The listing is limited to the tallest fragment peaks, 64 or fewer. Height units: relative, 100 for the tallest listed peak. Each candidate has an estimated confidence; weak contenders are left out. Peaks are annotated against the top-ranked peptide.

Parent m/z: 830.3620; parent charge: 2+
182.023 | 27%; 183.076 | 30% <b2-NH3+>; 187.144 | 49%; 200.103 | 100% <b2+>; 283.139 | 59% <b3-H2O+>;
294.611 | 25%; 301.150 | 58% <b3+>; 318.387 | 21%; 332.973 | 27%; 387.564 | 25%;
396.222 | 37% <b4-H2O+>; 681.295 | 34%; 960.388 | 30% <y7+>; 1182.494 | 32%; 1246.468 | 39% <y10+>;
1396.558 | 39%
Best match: AQTLGDNSQM(+15.99)EFM(+15.99)R (90%)
Molecular formula: C66H106N20O26S2
Monoisotopic mass: 1658.7029 Da
Precursor mass error: +4.0 ppm
Cleavages seen: 4 of 13
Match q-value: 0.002
Residues whose order the peaks leave open: A1-Q2, G5-N7, S8-R14

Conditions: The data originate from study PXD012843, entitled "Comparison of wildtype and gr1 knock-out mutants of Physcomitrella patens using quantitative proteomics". Biological source: Physcomitrium patens. The sample: material: protonema; treatment: high light; time: 1 h; mixed genotypes: wild type background (plastid roGFP2 sensor line) and gr1 knockout. The sample was digested using trypsin. Mass spectrometer: Q Exactive. Fragmentation method: HCD.